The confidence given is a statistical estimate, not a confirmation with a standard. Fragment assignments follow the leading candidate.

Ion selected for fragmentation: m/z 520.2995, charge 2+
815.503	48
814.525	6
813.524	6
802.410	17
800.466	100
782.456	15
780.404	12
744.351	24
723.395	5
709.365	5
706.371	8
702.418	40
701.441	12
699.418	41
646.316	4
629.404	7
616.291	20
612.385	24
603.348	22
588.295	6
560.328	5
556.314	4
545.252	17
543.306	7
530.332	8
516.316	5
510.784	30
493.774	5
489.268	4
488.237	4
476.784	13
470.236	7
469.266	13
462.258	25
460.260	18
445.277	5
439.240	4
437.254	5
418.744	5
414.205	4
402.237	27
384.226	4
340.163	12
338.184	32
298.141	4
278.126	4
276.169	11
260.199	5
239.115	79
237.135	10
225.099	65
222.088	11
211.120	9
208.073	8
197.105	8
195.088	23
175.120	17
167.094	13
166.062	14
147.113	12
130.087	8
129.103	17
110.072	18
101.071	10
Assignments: 147.113 -> y1 +K | 260.199 -> y2 +I | 445.277 -> y5 +GGA | 516.316 -> y6 +A | 603.348 -> y7 +S | 702.418 -> y8 +V | 815.503 -> y9 +L | 476.784 -> y10(2+) +H | 225.099 -> b2 +SH | 338.184 -> b3 +L | 437.254 -> b4 +V | 709.365 -> b8 | 780.404 -> b9 +A | 129.103 -> y1-H2O | 130.087 -> y1-NH3 | 197.105 -> a2 | 110.072 -> Imm-H
Call: SHLVSAGGAIK (firm)
Molecular formula: C45H78N14O14
Calculated monoisotopic mass: 1038.5822 Da
Precursor error: +2.2 ppm
Explained intensity: 31%
Bond coverage: 9 of 10
Protein match: Histone deacetylase family protein (DVU_2139, Q72A58)
Precursor neutral mass: 1038.584 Da
Stretches of unproven order: none
Likely interfering peptide: RMAEGAQLAVKPSAK/3 at m/z 519.63, with 402.237 -> y4 | 530.332 -> y5 | 545.252 -> b5 | 616.291 -> b6 | 629.404 -> y6 | 744.351 -> b7 | 813.524 -> y8

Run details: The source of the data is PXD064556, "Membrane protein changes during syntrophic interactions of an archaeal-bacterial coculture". The study covers Nitratidesulfovibrio vulgaris str. Hildenborough and Methanococcus maripaludis S2. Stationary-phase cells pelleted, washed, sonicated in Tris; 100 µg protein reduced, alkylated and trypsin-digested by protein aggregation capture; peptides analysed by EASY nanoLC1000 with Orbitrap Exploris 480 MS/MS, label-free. Sample details: material: whole cells; medium: CCMA medium, anaerobic, 37 °C; time: stationary phase. The sample was digested using trypsin. Tandem mass spectra were obtained on Orbitrap Exploris 480 by means of HCD fragmentation.